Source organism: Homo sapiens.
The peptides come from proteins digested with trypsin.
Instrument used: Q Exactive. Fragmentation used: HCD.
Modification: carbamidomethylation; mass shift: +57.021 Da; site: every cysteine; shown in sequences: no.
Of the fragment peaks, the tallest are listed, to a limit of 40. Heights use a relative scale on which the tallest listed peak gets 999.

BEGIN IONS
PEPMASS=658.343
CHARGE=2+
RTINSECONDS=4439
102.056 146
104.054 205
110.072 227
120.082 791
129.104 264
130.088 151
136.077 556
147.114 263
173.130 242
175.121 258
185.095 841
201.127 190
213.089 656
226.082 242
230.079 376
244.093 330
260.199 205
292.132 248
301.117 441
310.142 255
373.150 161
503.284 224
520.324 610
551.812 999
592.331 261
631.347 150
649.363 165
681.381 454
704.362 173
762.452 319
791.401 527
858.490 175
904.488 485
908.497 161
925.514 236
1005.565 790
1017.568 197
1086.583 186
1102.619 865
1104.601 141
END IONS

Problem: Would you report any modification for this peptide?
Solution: No, none.

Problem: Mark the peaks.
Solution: 147.114 y(1); 260.199 y(2); 520.324 y(4); 649.363 y(5); 762.452 y(6); 925.514 y(7); 244.093 b(2); 129.104 y(1)-H2O; 130.088 y(1)-NH3; 503.284 y(4)-NH3; 631.347 y(5)-H2O; 908.497 y(7)-NH3; 226.082 b(2)-H2O; 373.150 b(3)-H2O; 102.056 a(1); 120.082 imm. F; 136.077 imm. Y

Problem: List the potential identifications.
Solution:
* ENFYLEPYLK 99%

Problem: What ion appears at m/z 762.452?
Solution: m/z 762.452 is labelled y(6), which refers to the last 6 residues (LEPYLK), charge 1+.

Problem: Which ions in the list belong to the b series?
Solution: b2.

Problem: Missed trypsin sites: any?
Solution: None were missed.